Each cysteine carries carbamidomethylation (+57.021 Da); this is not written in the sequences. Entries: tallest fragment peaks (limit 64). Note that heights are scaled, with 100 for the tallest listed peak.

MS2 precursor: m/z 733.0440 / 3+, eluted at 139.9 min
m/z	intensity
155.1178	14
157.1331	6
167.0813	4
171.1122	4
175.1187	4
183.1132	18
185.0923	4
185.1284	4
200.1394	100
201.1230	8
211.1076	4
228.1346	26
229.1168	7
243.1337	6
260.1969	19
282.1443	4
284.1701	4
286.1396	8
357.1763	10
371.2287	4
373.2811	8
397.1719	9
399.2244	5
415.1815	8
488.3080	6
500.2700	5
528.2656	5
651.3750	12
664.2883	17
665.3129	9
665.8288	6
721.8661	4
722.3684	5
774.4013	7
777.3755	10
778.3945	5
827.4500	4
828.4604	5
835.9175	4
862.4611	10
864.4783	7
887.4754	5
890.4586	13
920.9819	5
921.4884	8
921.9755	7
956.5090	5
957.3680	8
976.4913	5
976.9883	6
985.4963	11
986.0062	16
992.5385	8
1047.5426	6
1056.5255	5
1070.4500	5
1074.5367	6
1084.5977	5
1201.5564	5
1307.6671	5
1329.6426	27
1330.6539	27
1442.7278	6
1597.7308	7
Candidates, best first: {"NIEGLDILPSMGANVYDILK + a sodium ion in place of a proton (+21.982 Da) (site open)": 0.90}
Protein: Large ribosomal subunit protein uL4 (rplD, Q5LLU7)
Taxon: Ruegeria pomeroyi
Peak labels:
ion	m/z
a2	200.1394
b2	228.1346
y2	260.1969
b6	664.2883
y18 2+ M+1	986.0062
b8	890.4586
y5	651.3750
y18 2+	985.4963
a8	862.4611
b3	357.1763
b7	777.3755
b4-NH3	397.1719
int. DI-CO	201.1230
y9	992.5385
y17 2+ M+1	921.4884
y3	373.2811
int. DI	229.1168
y7	864.4783
b10	1074.5367
y18-NH3 2+	976.9883
int. IE	243.1337
y4	488.3080
y17 2+	920.9819
b10-H2O	1056.5255
y12	1307.6671
y18-H2O 2+	976.4913
int. PS-H2O	167.0813
b2-NH3	211.1076
int. PS	185.0923
y15 2+	835.9175
int. GL	171.1122

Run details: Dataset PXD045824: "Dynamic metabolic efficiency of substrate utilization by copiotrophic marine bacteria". Organisms in this study: Alteromonas macleodii and Ruegeria pomeroyi DSS-3. Sample details: strain: DSS-3; material: cells; medium: acetate. enzyme=trypsin. Spectra from Orbitrap Fusion.